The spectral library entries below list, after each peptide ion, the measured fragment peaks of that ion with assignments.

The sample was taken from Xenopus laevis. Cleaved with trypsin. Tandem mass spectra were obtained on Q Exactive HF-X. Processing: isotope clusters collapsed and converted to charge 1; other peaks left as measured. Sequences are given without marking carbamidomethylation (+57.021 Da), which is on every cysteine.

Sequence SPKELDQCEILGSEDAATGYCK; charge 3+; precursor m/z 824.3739
101.07 55 Imm-Q
102.06 87 Imm-E
129.10 85 y1-H2O+
133.04 105 Imm-C(cam)
136.08 67 Imm-Y
147.11 59 y1+
157.10 41 b3++
171.11 27 LG internal
175.12 40
185.09 29 b2+
199.07 71 SE-H2O internal
199.18 33
213.33 81
213.35 32
215.14 34
217.08 21 SE internal
226.16 22 PK internal
244.09 35 DQ internal
262.09 17 CE-CO internal
272.07 24 CE-H2O internal
290.08 69 CE internal
301.64 100
307.14 215 y2+
313.19 30 b3+
324.10 24 YC internal
385.14 24
399.70 38 b7++
403.16 36 CEI internal
425.21 18
442.23 22 b4+
465.72 26
470.21 94 y3+
489.73 23
500.73 22
527.23 253 y4+
555.31 78 b5+
578.27 22
628.28 312 y5+
670.34 97 b6+
699.31 255 y6+
761.36 25
770.35 189 y7+
781.38 26
798.40 150 b7+
815.43 51
867.42 49
885.37 288 y8+
903.39 17
958.43 142 b8+
996.46 97
1014.42 98 y9+
1059.48 67 a9+
1069.45 65
1071.46 25 y19-NH3++
1087.47 833 b9+
1101.45 199 y10+
1140.46 118 y11-H2O+
1158.47 999 y11+
1172.56 60 a10+
1200.56 356 b10+
1254.55 33
1271.56 365 y12+
1314.64 23
1384.64 32 y13+
How sure: 0.99

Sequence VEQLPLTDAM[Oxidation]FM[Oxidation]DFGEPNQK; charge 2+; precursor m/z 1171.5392
101.07 270 Imm-Q
126.06 70
129.10 253 y1-H2O+
138.06 264
147.11 59 y1+
150.00 59
162.07 55
168.07 106
169.13 55
170.93 62
174.16 535
190.04 59
201.12 65 a2+
204.09 211
229.12 178 b2+
274.09 58
301.64 823
319.24 59
327.14 82
357.18 999 b3+
365.16 86
385.15 150
427.22 78 PLTD internal
468.73 70
486.27 547 y4+
557.78 67
607.01 64
634.02 66
652.35 69
672.33 136 y6+
819.40 125 y7+
934.42 65 y8+
936.91 202 y16++
1081.47 72 y9+
1228.53 137 y10+
1375.58 95 y11+
1381.73 63
1598.68 77 y14-CH4SO+
1744.81 70
1808.82 284 y16-CH4SO+
1872.82 244 y16+
How sure: 0.99